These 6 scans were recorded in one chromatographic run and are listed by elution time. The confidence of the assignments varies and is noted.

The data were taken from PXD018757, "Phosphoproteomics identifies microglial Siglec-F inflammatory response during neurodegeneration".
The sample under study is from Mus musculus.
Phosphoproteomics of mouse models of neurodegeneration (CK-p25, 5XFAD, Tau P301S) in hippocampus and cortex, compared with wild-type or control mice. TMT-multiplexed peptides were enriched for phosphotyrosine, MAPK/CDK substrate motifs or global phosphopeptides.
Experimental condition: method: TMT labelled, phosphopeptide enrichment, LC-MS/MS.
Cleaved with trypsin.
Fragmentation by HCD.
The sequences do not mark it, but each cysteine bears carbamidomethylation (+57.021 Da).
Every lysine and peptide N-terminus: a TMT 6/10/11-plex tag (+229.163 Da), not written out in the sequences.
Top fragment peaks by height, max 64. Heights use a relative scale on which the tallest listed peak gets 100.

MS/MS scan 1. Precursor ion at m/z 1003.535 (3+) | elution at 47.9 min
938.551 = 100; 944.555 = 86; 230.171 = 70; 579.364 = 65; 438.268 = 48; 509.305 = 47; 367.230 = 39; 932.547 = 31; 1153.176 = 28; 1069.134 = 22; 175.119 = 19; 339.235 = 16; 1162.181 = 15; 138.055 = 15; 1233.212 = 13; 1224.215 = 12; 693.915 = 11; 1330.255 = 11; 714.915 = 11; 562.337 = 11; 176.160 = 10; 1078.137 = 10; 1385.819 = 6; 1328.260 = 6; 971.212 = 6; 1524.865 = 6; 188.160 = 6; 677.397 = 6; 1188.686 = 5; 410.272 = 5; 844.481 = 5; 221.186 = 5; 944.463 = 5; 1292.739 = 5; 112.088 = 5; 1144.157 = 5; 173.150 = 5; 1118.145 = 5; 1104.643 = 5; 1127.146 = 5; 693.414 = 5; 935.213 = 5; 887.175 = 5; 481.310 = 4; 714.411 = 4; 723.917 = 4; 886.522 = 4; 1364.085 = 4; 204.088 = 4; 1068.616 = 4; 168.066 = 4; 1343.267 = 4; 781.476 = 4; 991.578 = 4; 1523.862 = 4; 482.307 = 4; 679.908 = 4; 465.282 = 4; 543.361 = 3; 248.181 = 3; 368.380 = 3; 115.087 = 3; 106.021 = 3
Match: HAAPAPSAKS(+79.97)S(+79.97)PSKHQPPPIR, 45%; else HAAPAPS(+79.97)AKSS(+79.97)PSKHQPPPIR, 45%
The peaks do not settle the modification site.
Assigned peaks for the first candidate: 112.088 imm. R-NH3 | 175.119 y1 | 230.171 tag ion | 339.235 a1 | 367.230 b1 | 410.272 a2 | 438.268 b2 | 465.282 y4-NH3 | 481.310 a3 | 482.307 y4 | 509.305 b3 | 562.337 y5-NH3 | 579.364 y5 | 677.397 b5 | 679.908 b10-H3PO4++ | 693.414 y10++ | 781.476 int PAPSAK | 844.481 y7 | 1385.819 y10

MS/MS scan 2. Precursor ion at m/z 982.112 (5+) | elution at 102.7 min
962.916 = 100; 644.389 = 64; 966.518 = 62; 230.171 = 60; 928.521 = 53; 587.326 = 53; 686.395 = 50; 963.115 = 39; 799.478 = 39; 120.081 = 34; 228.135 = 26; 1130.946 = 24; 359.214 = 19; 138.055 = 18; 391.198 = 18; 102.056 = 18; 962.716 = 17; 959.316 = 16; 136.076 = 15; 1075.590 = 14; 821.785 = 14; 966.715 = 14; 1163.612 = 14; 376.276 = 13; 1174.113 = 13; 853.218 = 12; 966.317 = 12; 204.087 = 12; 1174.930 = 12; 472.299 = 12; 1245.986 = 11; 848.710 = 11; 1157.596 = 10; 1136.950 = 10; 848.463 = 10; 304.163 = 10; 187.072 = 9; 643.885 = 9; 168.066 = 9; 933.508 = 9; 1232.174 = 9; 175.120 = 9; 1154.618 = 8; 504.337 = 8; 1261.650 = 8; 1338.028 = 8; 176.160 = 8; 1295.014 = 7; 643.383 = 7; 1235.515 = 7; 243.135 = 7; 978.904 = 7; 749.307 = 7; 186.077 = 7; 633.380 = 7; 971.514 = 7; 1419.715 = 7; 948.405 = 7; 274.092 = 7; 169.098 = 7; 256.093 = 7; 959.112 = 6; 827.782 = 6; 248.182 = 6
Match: EIDVLEFGESAPAASKENSAAPSPGRPQSAS(+79.97)PAKEEQK, 40%; else EIDVLEFGESAPAASKENSAAPS(+79.97)PGRPQSASPAKEEQK, 25%; else EIDVLEFGESAPAASKENSAAPSPGRPQS(+79.97)ASPAKEEQK, 10%; else EIDVLEFGESAPAASKENS(+79.97)AAPSPGRPQSASPAKEEQK, 10%; else another sequence or form, 15%
The peaks do not settle the modification site.
Assigned peaks for the first candidate: 102.056 imm. E | 120.081 imm. F | 230.171 tag ion | 359.214 b1 | 376.276 y1 | 472.299 b2 | 504.337 y2 | 587.326 b3 | 633.380 y3 | 644.389 y7++ | 686.395 b4 | 799.478 b5 | 928.521 b6 | 1075.590 b7 | 1157.596 y17-H2O++ | 1232.174 y20-H3PO4++ | 1261.650 b9 | 1419.715 b11

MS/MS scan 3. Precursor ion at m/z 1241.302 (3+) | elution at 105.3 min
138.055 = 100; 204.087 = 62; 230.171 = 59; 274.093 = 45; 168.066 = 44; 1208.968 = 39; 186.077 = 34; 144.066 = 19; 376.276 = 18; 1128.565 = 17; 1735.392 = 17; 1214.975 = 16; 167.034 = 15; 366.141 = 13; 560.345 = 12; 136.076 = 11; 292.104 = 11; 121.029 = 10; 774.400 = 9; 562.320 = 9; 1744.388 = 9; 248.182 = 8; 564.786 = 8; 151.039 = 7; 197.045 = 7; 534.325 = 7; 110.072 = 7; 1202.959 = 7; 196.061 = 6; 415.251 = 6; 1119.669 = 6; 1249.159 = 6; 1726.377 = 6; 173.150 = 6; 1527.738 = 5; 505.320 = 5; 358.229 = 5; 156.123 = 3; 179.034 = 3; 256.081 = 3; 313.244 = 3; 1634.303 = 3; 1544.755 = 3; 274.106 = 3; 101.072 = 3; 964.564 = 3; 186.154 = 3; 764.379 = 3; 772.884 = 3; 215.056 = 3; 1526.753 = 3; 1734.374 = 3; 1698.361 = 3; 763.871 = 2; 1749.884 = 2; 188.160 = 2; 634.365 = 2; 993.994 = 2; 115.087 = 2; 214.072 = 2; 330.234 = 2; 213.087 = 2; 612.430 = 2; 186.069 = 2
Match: QGFPDRES(+79.97)PVSDLTSTGLYQDKQEEK, 70%; else QGFPDRESPVSDLTSTGLY(+79.97)QDKQEEK, 5%; else QGFPDRESPVSDLTS(+79.97)TGLYQDKQEEK, 5%; else another sequence or form, 20%
The peaks do not settle the modification site.
Assigned peaks for the first candidate: 101.072 imm. Q | 136.076 imm. Y | 230.171 tag ion | 330.234 a1 | 358.229 b1 | 376.276 y1 | 415.251 b2 | 505.320 y2 | 534.325 a3 | 560.345 y5++ | 562.320 b3 | 564.786 b8-H3PO4++ | 634.365 y3 | 763.871 b12-H3PO4++ | 764.379 b12-H3PO4++ M+1 | 774.400 b5 | 1119.669 y5 | 1128.565 b8-H3PO4 | 1526.753 b12-H3PO4 | 1544.755 b23++

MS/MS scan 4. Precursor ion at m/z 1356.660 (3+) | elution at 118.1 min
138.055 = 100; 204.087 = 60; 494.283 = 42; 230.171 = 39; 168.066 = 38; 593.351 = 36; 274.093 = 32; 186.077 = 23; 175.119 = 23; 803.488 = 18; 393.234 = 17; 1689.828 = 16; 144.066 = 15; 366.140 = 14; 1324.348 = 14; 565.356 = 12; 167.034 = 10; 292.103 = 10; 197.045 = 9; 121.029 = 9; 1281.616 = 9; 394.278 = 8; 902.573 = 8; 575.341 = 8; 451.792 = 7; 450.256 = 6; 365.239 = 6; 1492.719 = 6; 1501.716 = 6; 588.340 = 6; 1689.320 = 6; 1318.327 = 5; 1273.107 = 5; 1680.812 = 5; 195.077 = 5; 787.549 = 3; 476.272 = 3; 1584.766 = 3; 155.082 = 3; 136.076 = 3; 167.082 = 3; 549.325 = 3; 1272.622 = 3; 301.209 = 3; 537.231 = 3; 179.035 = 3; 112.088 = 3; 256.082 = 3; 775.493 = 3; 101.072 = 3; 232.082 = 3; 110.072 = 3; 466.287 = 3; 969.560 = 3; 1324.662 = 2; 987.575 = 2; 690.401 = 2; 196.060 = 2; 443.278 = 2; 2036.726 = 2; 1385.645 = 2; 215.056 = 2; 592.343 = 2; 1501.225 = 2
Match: YTVPLPS(+79.97)PVQDSENLSGESGSFYEGTDDKVRR, 55%; else YTVPLPSPVQDS(+79.97)ENLSGESGSFYEGTDDKVRR, 10%; else YTVPLPSPVQDSENLSGESGS(+79.97)FYEGTDDKVRR, 5%; else YTVPLPSPVQDSENLSGES(+79.97)GSFYEGTDDKVRR, 5%; else another sequence or form, 25%
The peaks do not settle the modification site.
Assigned peaks for the first candidate: 101.072 imm. Q | 112.088 imm. R-NH3 | 136.076 imm. Y | 175.119 y1 | 230.171 tag ion | 365.239 a1 | 393.234 b1 | 394.278 y4++ | 443.278 y5-NH3++ | 451.792 y5++ | 466.287 a2 | 476.272 b2-H2O | 494.283 b2 | 565.356 a3 | 575.341 b3-H2O | 588.340 y8++ | 593.351 b3 | 690.401 b4 | 775.493 a5 | 787.549 y4 | 803.488 b5 | 902.573 y5 | 969.560 b7-H3PO4 | 1272.622 y21-H2O++ | 1273.107 y21-NH3++ | 1281.616 y21++ | 1492.719 y25-NH3++ | 1501.225 y25++ | 1501.716 y25++ M+1 | 1689.320 y29-H3PO4++ | 1689.828 y29-H3PO4++ M+1

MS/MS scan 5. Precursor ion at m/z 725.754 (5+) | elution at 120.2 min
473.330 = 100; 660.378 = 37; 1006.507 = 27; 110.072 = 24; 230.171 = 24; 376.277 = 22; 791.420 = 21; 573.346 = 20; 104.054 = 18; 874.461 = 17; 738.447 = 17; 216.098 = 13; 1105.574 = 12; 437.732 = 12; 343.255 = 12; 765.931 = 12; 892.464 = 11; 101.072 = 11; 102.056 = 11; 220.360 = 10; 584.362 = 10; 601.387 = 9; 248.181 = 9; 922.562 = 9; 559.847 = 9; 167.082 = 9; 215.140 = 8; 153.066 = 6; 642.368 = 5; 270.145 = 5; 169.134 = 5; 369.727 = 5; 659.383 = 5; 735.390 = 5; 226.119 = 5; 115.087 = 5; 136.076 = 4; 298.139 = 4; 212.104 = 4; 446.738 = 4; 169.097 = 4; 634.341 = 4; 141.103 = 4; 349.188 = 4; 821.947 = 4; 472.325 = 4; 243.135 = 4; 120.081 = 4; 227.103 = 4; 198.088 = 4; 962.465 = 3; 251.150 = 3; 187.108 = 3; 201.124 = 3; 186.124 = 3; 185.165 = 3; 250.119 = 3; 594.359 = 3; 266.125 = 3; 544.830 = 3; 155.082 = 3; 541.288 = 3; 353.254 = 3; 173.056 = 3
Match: LTESMTNVLEGDSM(+15.99)DQDVES(+79.97)PVAIHQPK, 98%
Assigned peaks: 101.072 imm. Q | 102.056 imm. E | 104.054 imm. M | 110.072 imm. H | 173.056 int GD | 198.088 int TN-H2O | 215.140 int LE-CO | 216.098 int TN | 226.119 int QP | 230.171 tag ion | 243.135 int LE | 251.150 int IH | 266.125 int HQ | 343.255 b1 | 369.727 y4++ | 376.277 y1 | 473.330 y2 | 559.847 y8++ | 573.346 b3 | 584.362 y3-NH3 | 594.359 y9-H3PO4++ | 601.387 y3 | 634.341 y9-H2O++ | 642.368 b4-H2O | 660.378 b4 | 738.447 y4 | 765.931 y12-H3PO4++ | 791.420 b5 | 874.461 b6-H2O | 892.464 b6 | 922.562 y6 | 1006.507 b7 | 1105.574 b8

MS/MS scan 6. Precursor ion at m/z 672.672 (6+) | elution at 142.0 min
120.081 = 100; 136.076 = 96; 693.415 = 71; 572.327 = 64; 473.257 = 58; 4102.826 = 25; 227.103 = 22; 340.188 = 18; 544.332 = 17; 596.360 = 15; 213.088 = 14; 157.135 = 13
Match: ENVFPGSTTRTFCGTPDYIAPEIIAY(+79.97)QPYGK, 35%; else ENVFPGSTTRTFCGTPDY(+79.97)IAPEIIAYQPYGK, 10%; else ENVFPGSTTRTFCGT(+79.97)PDYIAPEIIAYQPYGK, 5%; else another sequence or form, 50%
The peaks do not settle the modification site.
Assigned peaks for the first candidate: 120.081 imm. F | 136.076 imm. Y | 213.088 int PD | 227.103 int PE | 340.188 int PEI | 473.257 b2 | 544.332 a3 | 572.327 b3 | 596.360 y3 | 693.415 y4